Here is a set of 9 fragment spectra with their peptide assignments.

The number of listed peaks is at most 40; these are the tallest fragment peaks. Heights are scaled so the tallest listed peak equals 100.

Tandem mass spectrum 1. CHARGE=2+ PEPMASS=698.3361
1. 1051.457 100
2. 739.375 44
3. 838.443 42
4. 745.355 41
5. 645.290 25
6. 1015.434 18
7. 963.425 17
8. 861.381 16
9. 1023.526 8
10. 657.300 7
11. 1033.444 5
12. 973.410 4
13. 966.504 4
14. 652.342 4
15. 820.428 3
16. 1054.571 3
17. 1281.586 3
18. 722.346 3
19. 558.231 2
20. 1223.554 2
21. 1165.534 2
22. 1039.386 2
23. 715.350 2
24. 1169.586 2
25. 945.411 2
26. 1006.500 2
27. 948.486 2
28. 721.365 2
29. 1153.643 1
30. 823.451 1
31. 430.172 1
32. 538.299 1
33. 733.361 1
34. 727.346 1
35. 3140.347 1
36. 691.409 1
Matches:
#1 (-17.03)-QNFGQVSNSYIR	firm
Modified residues: cyclisation to pyroglutamate on the N-terminus
Calculated monoisotopic mass: 1394.6579 Da
Stretches of unproven order: Q1-F3, Y10-R12
Explained peaks:
ion	m/z
y6	739.38
y7	838.44
y9	1023.53
b6	657.30
y8	966.50
y5	652.34
y7-H2O	820.43
y6-NH3	722.35
b5	558.23
b9	945.41
y9-NH3	1006.50
y8-H2O	948.49
y6-H2O	721.37
b4	430.17
y4	538.30

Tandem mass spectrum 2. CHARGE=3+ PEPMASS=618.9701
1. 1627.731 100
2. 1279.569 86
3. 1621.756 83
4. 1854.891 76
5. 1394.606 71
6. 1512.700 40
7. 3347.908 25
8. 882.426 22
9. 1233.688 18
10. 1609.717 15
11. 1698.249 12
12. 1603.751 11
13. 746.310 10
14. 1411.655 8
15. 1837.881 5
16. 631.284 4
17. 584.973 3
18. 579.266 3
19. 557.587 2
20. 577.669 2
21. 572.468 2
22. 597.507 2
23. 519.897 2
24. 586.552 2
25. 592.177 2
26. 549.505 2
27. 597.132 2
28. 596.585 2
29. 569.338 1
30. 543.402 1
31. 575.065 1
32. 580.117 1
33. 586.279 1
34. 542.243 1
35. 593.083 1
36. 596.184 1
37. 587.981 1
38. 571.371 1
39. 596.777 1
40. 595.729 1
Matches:
#1 VKDTGSNRDFGVTEDSK	good
Modified residues: none
Calculated monoisotopic mass: 1853.8755 Da
Protein: Spore coat protein-manganese catalase (cotG, Q186C1)
Position in protein: 180-196
Taxon: Clostridioides difficile
Stretches of unproven order: V1-K2, G5-D9, F10-V12, T13-D15, S16-K17
Explained peaks:
ion	m/z
y15	1627.73
b15	1621.76
prec	1854.89
y14	1512.70
y8	882.43
y15-H2O	1609.72
b15-H2O	1603.75
y13	1411.66
y5	579.27

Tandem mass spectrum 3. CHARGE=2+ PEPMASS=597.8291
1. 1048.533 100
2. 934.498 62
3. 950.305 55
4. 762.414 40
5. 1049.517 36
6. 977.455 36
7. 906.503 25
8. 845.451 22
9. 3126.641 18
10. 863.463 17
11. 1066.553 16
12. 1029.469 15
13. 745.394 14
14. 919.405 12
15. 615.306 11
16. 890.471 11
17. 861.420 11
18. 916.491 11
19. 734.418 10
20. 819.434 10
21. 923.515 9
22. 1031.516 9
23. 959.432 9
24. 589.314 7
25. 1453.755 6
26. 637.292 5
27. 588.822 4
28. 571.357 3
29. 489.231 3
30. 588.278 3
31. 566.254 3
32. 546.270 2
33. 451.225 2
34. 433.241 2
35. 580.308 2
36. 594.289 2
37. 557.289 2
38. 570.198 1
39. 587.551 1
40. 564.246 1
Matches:
#1 RDTLLYTANK	firm
Modified residues: none
Calculated monoisotopic mass: 1193.6404 Da
Protein: Oxidoreductase (CD630_28680, Q183V4)
Position in protein: 126-135
Taxon: Clostridioides difficile
Stretches of unproven order: R1-D2, T3-Y6
Explained peaks:
ion	m/z
b9	1048.53
b8	934.50
b6	762.41
a8	906.50
b7-H2O	845.45
b7	863.46
b6-NH3	745.39
b8-H2O	916.49
a6	734.42
y8	923.52
b9-NH3	1031.52
prec-NH3++	589.31
prec-H2O++	588.82
y4	433.24

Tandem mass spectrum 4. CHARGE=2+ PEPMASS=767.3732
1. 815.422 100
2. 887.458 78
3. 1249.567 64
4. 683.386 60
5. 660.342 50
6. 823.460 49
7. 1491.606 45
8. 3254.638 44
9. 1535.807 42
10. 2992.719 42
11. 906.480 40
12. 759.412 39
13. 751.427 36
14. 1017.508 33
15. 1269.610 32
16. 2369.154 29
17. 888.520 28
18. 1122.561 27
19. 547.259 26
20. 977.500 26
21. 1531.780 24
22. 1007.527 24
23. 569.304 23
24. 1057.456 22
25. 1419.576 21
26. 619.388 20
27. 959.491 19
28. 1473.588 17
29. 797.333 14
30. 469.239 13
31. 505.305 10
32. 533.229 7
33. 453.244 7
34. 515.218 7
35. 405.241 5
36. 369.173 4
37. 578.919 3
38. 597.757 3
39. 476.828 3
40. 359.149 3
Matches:
#1 YTFDTFVIGNSNR	firm
Modified residues: none
Calculated monoisotopic mass: 1532.7260 Da
Protein: Chromosomal replication initiator protein DnaA (dnaA, Q18C85)
Position in protein: 107-119
Taxon: Clostridioides difficile
Stretches of unproven order: Y1-F3, G9-R13
Explained peaks:
ion	m/z
y6	660.34
y8	906.48
y7	759.41
y10	1122.56
y5	547.26
y9	1007.53

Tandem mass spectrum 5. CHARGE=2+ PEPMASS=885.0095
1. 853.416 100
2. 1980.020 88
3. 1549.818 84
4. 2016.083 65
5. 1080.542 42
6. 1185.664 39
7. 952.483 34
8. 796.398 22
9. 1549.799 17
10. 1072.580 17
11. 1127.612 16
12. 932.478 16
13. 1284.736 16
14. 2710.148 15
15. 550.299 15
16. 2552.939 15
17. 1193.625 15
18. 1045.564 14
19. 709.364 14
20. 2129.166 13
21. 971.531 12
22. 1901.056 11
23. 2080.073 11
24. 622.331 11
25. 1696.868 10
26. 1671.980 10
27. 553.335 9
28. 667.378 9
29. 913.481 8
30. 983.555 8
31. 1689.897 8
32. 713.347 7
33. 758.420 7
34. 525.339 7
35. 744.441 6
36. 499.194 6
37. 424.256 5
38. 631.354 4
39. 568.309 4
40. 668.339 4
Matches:
#1 SVNALVLNDVWGQLLK	good
Modified residues: none
Calculated monoisotopic mass: 1767.9883 Da
Protein: Oligopeptidase F (CD630_34890, Q180Y9)
Position in protein: 474-489
Taxon: Clostridioides difficile
Stretches of unproven order: S1-L5, N8-V10, W11-K16
Explained peaks:
ion	m/z
y10	1185.66
y9	1072.58
y11	1284.74
b11-H2O	1193.63
y6	744.44

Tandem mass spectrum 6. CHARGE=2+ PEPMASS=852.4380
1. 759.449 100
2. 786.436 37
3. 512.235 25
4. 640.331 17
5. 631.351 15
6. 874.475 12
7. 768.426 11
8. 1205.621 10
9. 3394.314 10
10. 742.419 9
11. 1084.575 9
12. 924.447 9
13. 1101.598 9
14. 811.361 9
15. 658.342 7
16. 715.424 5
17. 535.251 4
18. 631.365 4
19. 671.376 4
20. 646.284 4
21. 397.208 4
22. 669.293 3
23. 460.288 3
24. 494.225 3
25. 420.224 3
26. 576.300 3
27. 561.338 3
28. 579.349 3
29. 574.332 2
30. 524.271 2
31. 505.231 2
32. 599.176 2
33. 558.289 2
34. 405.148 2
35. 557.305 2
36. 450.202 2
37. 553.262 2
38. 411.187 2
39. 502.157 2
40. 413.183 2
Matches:
#1 DAKPSPAILFEDWSK	good
Modified residues: none
Calculated monoisotopic mass: 1702.8566 Da
Protein: ABC-type transport system, oligopeptide-family solute-binding protein (appA, Q183A6)
Position in protein: 501-515
Taxon: Clostridioides difficile
Stretches of unproven order: D1-S5, P6-I8, F10-E11, W13-K15
Explained peaks:
ion	m/z
y10	1205.62
y7	924.45
y6	811.36
y4	535.25
y5-H2O	646.28
y3	420.22

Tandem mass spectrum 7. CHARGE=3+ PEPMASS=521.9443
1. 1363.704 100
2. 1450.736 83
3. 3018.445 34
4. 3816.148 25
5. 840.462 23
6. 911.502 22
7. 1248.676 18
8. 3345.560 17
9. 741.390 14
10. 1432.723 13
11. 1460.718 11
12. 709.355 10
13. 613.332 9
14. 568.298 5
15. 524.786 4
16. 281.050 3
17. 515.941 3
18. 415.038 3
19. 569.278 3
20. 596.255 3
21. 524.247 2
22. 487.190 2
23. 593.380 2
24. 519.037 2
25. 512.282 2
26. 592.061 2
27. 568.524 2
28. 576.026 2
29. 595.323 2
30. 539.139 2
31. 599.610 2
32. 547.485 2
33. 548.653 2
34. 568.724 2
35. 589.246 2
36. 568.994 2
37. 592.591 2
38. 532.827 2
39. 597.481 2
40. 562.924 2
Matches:
#1 LSDISHAVQTHVEK	firm
Modified residues: none
Calculated monoisotopic mass: 1562.8053 Da
Protein: Methionine aminopeptidase (map1, Q18CI4)
Position in protein: 143-156
Taxon: Clostridioides difficile
Stretches of unproven order: H11-E13
Explained peaks:
ion	m/z
y12	1363.70
y13	1450.74
y7	840.46
y8	911.50
y11	1248.68
y6	741.39
y13-H2O	1432.72
b13++	709.36
y5	613.33
y10++	568.30
y9++	524.79
prec-H2O+++	515.94
y4	512.28
y5-H2O	595.32

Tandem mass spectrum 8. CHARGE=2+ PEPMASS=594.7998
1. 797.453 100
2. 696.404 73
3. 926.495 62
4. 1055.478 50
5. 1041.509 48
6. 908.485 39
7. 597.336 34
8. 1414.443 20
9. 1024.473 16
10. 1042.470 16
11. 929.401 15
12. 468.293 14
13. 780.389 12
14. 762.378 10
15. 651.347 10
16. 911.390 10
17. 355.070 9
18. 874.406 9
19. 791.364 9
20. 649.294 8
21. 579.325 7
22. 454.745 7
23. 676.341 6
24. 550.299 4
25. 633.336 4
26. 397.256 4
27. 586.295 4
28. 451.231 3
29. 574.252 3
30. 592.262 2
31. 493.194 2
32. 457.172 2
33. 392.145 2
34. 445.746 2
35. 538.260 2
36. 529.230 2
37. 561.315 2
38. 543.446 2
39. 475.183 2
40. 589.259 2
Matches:
#1 FDETVEAHIK	firm
Modified residues: none
Calculated monoisotopic mass: 1187.5823 Da
Protein: Large ribosomal subunit protein uL1 (rplA, Q18CE9)
Position in protein: 38-47
Taxon: Clostridioides difficile
Stretches of unproven order: F1-D2, I9-K10
Explained peaks:
ion	m/z
y7	797.45
y6	696.40
y8	926.50
y8-H2O	908.49
y5	597.34
b9-H2O	1024.47
b8	929.40
y4	468.29
b8-H2O	911.39
y5-H2O	579.33
y8-H2O++	454.75
y3	397.26
internal EAHI	451.23
b5-H2O	574.25
b5	592.26
b4	493.19
b3	392.15
b4-H2O	475.18

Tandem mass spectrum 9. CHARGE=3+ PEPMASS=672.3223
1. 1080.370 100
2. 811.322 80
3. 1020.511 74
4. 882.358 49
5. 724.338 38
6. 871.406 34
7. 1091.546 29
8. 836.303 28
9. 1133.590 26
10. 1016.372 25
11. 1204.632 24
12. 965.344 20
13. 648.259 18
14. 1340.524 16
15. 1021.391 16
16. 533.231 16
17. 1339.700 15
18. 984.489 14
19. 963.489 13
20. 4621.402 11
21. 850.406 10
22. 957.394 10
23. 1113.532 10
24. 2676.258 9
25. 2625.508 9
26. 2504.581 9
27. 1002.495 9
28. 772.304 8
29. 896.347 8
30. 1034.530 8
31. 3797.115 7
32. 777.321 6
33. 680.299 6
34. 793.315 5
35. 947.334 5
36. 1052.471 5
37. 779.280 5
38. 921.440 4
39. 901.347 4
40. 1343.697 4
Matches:
#1 AVLEHNADLGLAYDGDADR	good
Modified residues: none
Calculated monoisotopic mass: 2013.9392 Da
Protein: Phosphoglucosamine mutase (glmM, Q18CL0)
Position in protein: 227-245
Taxon: Clostridioides difficile
Stretches of unproven order: A1-D8, G15-R19
Explained peaks:
ion	m/z
y7	811.32
b10	1020.51
y8	882.36
b11	1133.59
b12	1204.63
y6	648.26
y5	533.23
b9	963.49
b8	850.41
b10-H2O	1002.50
y7-H2O	793.32
y10	1052.47

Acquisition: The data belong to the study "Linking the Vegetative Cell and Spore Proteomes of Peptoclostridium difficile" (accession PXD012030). The material is from Clostridioides difficile 630. The sample: strain: 630; method: 15N metabolic labelling; ZIC-HILIC fractionation; nanoLC FT-ICR MS/MS. Peptides were generated by digestion with trypsin.